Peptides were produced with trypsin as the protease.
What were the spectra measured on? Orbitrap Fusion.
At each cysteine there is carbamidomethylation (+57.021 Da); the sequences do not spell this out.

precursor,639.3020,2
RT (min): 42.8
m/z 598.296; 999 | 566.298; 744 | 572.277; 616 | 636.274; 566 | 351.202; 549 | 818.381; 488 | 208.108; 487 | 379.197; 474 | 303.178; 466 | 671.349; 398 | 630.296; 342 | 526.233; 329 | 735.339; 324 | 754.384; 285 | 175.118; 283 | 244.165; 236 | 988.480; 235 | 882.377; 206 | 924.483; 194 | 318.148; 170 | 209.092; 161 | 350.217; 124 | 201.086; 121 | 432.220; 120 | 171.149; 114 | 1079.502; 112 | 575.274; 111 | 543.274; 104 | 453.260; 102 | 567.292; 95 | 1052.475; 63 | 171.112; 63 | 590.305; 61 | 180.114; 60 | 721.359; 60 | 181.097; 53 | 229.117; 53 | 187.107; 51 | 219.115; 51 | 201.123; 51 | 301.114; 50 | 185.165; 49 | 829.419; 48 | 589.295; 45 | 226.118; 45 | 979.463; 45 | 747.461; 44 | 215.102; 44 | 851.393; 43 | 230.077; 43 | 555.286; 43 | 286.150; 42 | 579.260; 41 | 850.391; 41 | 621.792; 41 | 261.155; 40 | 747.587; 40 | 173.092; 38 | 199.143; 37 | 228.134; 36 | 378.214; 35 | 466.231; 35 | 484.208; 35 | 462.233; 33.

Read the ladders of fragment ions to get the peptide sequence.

The precursor ion (m/z 639.3020, charge 2+) has a neutral mass of 1276.589 Da.

Start at 19.018 (water plus a proton) and follow the y series from the C-terminus:
y1 175.118: +156.100 = R
y2 303.178: +128.060 = Q
y3 432.220: +129.042 = E
y4 579.260: +147.040 = M(+15.99)
y5 636.274: +57.014 = G
y6 735.339: +99.065 = V
y7 882.377: +147.038 = M(+15.99)
y9 1052.475: +170.098 = a gap (could be A + V, or G + L/I, in either order)
Gap from the last y ion to MH+: 225.12 = a gap (could be P + Q, in either order)

The steps fix [225.12 Da][170.098 Da]M(ox)VGM(ox)EQR, where a mass stands for residues that they leave open.

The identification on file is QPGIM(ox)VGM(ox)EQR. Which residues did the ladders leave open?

Gap 225.12 -> QP (225.111)
Gap 170.098 -> GI (170.106)
Whole peptide: calculated 1276.590 Da, measured 1276.589.

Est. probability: 0.99
Fragment assignments: y5-CH4SO (572.277), y5 (636.274), y7-CH4SO (818.381), b2-H2O (208.108), b4-NH3 (379.197), y2 (303.178), y6-CH4SO (671.349), parent-H2O++ (630.296), b5-NH3 (526.233), y6 (735.339), y1 (175.118), y9-CH4SO (988.480), y7 (882.377), internal GIM(ox) (318.148), b2-NH3 (209.092), y3 (432.220), y10++ (575.274), y10-CH4SO++ (543.274), y9 (1052.475), b2 (226.118), y2-NH3 (286.150), y4 (579.260), b4-H2O (378.214)